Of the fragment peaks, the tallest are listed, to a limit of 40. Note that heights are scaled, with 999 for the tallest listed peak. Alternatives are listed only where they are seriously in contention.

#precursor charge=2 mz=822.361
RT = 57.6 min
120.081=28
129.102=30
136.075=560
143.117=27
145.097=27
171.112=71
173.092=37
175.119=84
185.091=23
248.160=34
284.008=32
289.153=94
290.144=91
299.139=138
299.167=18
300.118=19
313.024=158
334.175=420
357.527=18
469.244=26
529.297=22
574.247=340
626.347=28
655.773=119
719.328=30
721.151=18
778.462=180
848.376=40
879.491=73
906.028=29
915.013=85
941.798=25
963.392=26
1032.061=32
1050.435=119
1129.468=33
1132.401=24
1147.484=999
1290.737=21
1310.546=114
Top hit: GIYYPSDESVQDDR 99%
Modifications: none
Elemental formula: C70H102N18O28
Calculated mass: 1642.7111 Da
Source protein: Polyunsaturated fatty acid lipoxygenase ALOX15B (ALOX15B, O15296)
Residues: 493-506
Taxon: Homo sapiens
Labelled peaks: 175.119 (y1), 290.144 (y2), 719.328 (y6), 848.376 (y7), 963.392 (y8), 1050.435 (y9), 1147.484 (y10), 574.247 (y10++), 1310.546 (y11), 655.773 (y11++), 171.112 (b2), 334.175 (b3), 1129.468 (y10-H2O), 143.117 (a2), 185.091 (internal PS), 300.118 (internal PSD), 136.075 (Y immonium)

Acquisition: The sample was prepared from Homo sapiens. Spectra were acquired by HCD fragmentation.